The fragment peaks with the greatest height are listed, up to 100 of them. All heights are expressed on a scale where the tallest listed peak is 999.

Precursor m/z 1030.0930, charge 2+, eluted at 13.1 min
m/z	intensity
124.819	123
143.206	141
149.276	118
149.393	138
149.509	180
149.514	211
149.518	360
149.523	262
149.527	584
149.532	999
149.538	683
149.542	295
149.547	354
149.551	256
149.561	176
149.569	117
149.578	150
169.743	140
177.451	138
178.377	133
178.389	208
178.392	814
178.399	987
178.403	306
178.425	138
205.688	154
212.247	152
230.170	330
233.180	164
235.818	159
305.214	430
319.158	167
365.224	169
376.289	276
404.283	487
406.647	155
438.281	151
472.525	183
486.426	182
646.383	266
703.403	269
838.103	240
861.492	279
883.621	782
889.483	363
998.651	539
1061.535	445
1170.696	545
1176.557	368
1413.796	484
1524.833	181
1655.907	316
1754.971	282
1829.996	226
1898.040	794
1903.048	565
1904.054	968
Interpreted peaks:
cleaved tag	305.21
a1	376.29
b1	404.28
b3	646.38
b4	703.40
a5	861.49
y2	883.62
b5	889.48
y3	998.65
b7	1061.54
y5	1170.70
b8	1176.56
y7	1413.80
y8-NH3	1524.83
y9	1655.91
Best hit: (+304.21)-VNQGWGDDK(+304.21)K(+304.21), 0.99
Mods: a TMTpro tag on the N-terminus, a TMTpro tag on K9 and a TMTpro tag on K10
Error: +1.7 ppm
Matched intensity: 32%
Bonds covered: 6 of 9
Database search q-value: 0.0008
Protein: Suppressor protein STM1 (STM1, P39015)
Location: 106-115
Species: Saccharomyces cerevisiae
Neutral mass: 2058.171 Da
Order not fixed by the main ion series: N2-Q3, G6-D7

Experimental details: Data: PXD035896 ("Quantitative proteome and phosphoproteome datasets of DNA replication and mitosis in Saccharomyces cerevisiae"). Sample source (organism): Saccharomyces cerevisiae. Sample conditions: strain: W303; material: cells; genotype: wild type; medium: YEPD (yeast extract, peptone, glucose); method: TMT isobaric labelling. Enzyme: trypsin. Precursors were fragmented using HCD.